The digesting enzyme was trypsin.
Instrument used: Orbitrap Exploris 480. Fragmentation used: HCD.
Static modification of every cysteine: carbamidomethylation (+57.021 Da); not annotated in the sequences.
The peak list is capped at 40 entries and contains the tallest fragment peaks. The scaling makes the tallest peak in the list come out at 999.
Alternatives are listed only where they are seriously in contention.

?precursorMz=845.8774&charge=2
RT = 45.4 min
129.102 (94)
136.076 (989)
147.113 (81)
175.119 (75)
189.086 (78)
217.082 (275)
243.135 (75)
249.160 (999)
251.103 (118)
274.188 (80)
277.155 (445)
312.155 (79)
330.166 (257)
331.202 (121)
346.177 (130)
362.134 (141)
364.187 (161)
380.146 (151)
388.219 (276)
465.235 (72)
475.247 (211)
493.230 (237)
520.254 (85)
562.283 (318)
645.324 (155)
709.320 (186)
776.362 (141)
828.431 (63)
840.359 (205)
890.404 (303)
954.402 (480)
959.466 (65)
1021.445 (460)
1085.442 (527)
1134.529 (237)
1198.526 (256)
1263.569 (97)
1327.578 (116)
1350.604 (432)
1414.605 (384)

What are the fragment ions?
147.113 (y1); 331.202 (y3); 388.219 (y4); 475.247 (y5); 562.283 (y6); 709.320 (y7); 840.359 (y8); 954.402 (y9); 1085.442 (y10); 1198.526 (y11); 1327.578 (y12); 1414.605 (y13); 277.155 (b2); 364.187 (b3); 493.230 (b4); 129.102 (y1-H2O); 645.324 (y7-CH4SO); 776.362 (y8-CH4SO); 890.404 (y9-CH4SO); 1021.445 (y10-CH4SO); 1134.529 (y11-CH4SO); 1263.569 (y12-CH4SO); 1350.604 (y13-CH4SO); 346.177 (b3-H2O); 249.160 (a2); 465.235 (a4); 189.086 (internal SE-CO); 217.082 (internal SE); 243.135 (internal EL); 251.103 (internal YS); 312.155 (internal SEL-H2O); 330.166 (internal SEL); 362.134 (internal YSE-H2O); 380.146 (internal YSE); 136.076 (immonium Y)

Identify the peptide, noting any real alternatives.
IYSELMNMM[+15.9949]SSGPSK
Certainty: 98%
Other contenders: none in contention

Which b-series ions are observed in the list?
b2, b3 and b4.

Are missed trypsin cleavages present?
None were missed.

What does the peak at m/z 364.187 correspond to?
That peak, m/z 364.187, is b3: the first 3 residues (IYS), charge 1+.